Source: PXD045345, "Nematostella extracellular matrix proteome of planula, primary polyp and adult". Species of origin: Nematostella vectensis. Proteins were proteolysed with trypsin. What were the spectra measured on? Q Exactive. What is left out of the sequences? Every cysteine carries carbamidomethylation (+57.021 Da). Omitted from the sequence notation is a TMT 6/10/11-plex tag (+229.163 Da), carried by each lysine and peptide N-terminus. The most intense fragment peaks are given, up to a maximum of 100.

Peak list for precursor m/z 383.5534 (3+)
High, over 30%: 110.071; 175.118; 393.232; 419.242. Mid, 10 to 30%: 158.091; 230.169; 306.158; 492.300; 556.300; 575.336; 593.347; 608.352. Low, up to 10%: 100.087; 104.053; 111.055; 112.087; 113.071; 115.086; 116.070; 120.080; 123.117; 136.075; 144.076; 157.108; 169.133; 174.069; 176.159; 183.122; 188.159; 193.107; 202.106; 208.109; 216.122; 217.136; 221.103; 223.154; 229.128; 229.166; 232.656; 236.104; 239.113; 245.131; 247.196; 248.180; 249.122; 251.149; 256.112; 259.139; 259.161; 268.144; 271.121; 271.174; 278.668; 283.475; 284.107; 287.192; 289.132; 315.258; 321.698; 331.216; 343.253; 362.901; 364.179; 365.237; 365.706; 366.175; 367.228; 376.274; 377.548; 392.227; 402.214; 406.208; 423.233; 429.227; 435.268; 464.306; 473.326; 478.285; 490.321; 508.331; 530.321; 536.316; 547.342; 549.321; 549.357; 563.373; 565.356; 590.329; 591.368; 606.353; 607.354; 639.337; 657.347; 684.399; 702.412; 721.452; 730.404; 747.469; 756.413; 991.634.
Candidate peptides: {"YVTHLMR": "99%"}
Calculated monoisotopic mass: 1147.6375 Da | Error: +0.8 ppm | Share of listed intensity explained: 70% | Backbone bonds with an ion: 6 of 6 | Species: Nematostella vectensis
Peak annotations: 104.053 (immonium M), 110.071 (immonium H), 112.087 (immonium R-NH3), 136.075 (immonium Y), 157.108 (y1-H2O), 158.091 (y1-NH3), 175.118 (y1), 217.136 (internal LM-CO), 221.103 (internal TH-H2O), 223.154 (internal HL-CO), 230.169 (whole tag), 239.113 (internal TH), 245.131 (internal LM), 251.149 (internal HL), 289.132 (y2-NH3), 306.158 (y2), 365.237 (a1), 365.706 (b4^2+), 377.548 (parent-H2O^3+), 393.232 (b1), 402.214 (y3-NH3), 419.242 (y3), 464.306 (a2), 492.300 (b2), 556.300 (y4), 565.356 (a3), 575.336 (b3-H2O), 593.347 (b3), 639.337 (y5-H2O), 657.347 (y5), 702.412 (a4), 730.404 (b4), 756.413 (y6)